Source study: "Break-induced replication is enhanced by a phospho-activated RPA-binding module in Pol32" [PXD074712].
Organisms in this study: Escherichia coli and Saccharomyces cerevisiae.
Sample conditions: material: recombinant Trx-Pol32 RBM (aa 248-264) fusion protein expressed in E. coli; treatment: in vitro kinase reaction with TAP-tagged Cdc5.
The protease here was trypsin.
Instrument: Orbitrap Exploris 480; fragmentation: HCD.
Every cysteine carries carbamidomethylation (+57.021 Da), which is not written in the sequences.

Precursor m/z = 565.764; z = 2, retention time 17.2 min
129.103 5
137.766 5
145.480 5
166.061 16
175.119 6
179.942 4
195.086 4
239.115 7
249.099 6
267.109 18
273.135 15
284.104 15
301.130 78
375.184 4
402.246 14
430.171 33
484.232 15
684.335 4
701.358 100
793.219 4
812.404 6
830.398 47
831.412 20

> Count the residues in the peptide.
Residue count: 9.

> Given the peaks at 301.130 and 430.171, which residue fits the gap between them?
The residue mass of glutamate (E) is 129.043, which matches the gap of 129.041.

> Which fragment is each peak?
ion	m/z
y1	175.119
y3	402.246
y6	701.358
y7	830.398
y8++	484.232
b2	301.130
b3	430.171
y6-NH3	684.335
a2	273.135
int HE-CO	239.115
int HE-H2O	249.099
int HE	267.109

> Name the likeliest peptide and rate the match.
YHEPSDNLR (99%)

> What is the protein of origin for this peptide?
UDP-N-acetylmuramoyl-L-alanyl-D-glutamate--2,6-diaminopimelate ligase (murE, Q8X9Z2, Escherichia coli), residues 102 to 110.

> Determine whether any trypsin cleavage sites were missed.
No site was missed.

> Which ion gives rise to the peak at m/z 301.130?
Peak at m/z 301.130, assigned b2: the first 2 residues (YH), charge 1+.

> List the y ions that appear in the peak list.
y1, y3, y6, y7 and y8.